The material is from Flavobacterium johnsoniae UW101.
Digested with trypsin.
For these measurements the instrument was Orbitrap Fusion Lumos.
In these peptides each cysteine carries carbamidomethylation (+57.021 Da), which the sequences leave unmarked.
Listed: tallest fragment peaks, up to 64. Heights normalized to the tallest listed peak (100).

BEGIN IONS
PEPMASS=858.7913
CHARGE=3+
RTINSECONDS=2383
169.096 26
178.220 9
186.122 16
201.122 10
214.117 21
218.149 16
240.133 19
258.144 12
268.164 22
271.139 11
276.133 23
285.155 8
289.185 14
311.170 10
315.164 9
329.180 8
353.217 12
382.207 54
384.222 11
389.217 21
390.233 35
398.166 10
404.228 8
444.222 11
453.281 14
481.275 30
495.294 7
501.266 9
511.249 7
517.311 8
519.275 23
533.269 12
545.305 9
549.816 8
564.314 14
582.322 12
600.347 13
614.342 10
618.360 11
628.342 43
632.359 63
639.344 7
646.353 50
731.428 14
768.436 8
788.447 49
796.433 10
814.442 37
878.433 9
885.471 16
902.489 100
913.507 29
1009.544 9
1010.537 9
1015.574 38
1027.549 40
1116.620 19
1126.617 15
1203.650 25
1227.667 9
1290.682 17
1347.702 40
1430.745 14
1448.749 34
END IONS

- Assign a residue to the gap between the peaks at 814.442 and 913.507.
  Taking the difference yields 99.065, in agreement with valine (V), residue mass 99.068.

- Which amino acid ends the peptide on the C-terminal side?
  Lysine, i.e. K.

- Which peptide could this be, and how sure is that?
  EKGFALPAVNVTGSSTINGVLETAAK (0.99)

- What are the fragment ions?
  internal PA (169.096), internal KG (186.122), y2-17 (201.122), internal VN (214.117), y2 (218.149), b2-18 (240.133), b2 (258.144), internal PAV (268.164), internal NGV (271.139), internal GFA (276.133), internal AVN (285.155), y3 (289.185), internal TIN-18 (311.170), b3 (315.164), internal TIN (329.180), internal ALPA (353.217), internal PAVN (382.207), internal AVNV (384.222), internal GFAL (389.217), y4 (390.233), internal KGFA (404.228), b4-18 (444.222), internal PAVNV (481.275), y5-18 (501.266), y5 (519.275), b5 (533.269), internal PAVNVT (582.322), b12(2+) (614.342), a6 (618.360), b6-18 (628.342), y6 (632.359), b6 (646.353), y7 (731.428), y8 (788.447), b8-18 (796.433), b8 (814.442), y9-17 (885.471), y9 (902.489), b9 (913.507), b10-18 (1009.544), y10 (1015.574), b10 (1027.549), y11 (1116.620), b11 (1126.617), y12 (1203.650), b12 (1227.667), y13 (1290.682), y14 (1347.702), y15-18 (1430.745), y15 (1448.749)

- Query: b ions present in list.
  b2, b3, b5, b6, b8, b9, b10, b11 and b12.

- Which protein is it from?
  Fructose-bisphosphate aldolase (Fjoh_1463, A5FJW7), residues 24 to 49.

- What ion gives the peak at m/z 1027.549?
  You are looking at b10 at m/z 1027.549, which corresponds to the first 10 residues (EKGFALPAVN), charge 1+.